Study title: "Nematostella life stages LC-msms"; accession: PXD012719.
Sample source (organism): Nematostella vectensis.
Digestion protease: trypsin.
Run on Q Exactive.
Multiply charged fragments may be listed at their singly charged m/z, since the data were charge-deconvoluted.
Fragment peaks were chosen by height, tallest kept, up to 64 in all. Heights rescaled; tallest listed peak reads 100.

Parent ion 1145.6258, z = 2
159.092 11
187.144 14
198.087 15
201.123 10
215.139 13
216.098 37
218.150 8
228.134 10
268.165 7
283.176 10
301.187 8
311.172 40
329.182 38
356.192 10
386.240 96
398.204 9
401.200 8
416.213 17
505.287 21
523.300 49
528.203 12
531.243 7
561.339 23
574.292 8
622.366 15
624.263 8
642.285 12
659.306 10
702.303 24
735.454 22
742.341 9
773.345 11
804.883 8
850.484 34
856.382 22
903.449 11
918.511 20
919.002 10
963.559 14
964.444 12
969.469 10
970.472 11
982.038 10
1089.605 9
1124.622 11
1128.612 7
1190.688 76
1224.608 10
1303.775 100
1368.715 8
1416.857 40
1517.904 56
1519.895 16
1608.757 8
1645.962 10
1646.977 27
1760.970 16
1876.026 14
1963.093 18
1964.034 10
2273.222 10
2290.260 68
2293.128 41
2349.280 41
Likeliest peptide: (carb)-ATISNDGATIINLLDIVHPAAK
Est. probability: 85%
Next best: something unlisted (15%)
Modifications: carbamylation on the N-terminus
Calculated mass: 2289.2329 Da
Mass error: +1.8 ppm
Bond coverage: 16 of 21
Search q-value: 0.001
Protein: T-complex protein 1 subunit eta (NEMVEDRAFT_v1g238513, A7RIF0)
Precursor neutral mass: 2289.237 Da
Residues the ladder does not order: A1-T2, N5-D6, N12-L13, P19-A20, A21-K22
Peaks accounted for:
1303.775  y12
386.240  y4
1190.688  y11
1517.904  y14
523.300  y5
311.172  b3-H2O
1416.857  y13
329.182  b3
216.098  b2
850.484  y8
702.303  b7
735.454  y7
856.382  b9-H2O
416.213  b4
622.366  y6
198.087  b2-H2O
963.559  y9
187.144  TI-CO internal
215.139  TI internal
970.472  b10-H2O iso1
773.345  b8
1645.962  y16
228.134  IN internal
969.469  b10-H2O
201.123  y2-NH3
398.204  b4-H2O
218.150  y2
301.187  a3